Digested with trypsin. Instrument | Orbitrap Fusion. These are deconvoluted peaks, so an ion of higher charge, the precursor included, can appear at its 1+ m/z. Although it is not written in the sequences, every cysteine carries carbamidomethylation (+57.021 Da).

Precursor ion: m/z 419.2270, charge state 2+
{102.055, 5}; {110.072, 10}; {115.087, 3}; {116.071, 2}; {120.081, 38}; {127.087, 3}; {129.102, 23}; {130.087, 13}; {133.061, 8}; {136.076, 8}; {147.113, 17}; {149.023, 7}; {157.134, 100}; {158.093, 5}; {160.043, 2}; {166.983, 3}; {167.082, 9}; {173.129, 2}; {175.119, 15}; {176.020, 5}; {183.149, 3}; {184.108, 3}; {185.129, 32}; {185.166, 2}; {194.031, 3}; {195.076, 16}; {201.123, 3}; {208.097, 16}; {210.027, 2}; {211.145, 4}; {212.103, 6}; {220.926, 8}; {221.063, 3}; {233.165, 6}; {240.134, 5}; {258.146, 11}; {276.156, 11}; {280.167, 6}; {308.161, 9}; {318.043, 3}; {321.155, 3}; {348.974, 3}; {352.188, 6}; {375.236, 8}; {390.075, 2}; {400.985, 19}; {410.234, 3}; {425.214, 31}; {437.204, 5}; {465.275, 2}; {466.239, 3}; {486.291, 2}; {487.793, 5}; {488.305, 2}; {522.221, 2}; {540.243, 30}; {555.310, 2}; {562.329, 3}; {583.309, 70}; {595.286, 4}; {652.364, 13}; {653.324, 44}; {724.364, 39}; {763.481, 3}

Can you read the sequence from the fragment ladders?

The precursor at m/z 419.2270 with charge 2+ has a neutral mass of 836.439 Da.

The y series is read from the C-terminus and starts from water plus a proton (19.018):
y1 175.119: +156.101 = R
y3 425.214: +250.095 = maybe S + Y; order not shown
y4 540.243: +115.029 = D
y5 653.324: +113.081 = L/I
y6 724.364: +71.040 = A
Last y ion to whole peptide (MH+): 113.08 = L/I

From these steps alone: LALD[gap 250.095]R. L = Leu or Ile.

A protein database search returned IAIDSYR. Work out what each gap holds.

SY accounts for the 250.095 gap (calc. 250.095).
Its calculated mass is 836.439 Da, and the precursor gives 836.439.

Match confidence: 98%
Assigned peaks:
157.134 → a2
653.324 → y5
724.364 → y6
185.129 → b2
425.214 → y3
540.243 → y4
175.119 → y1
136.076 → Imm-Y
158.093 → y1-NH3
321.155 → y2-NH3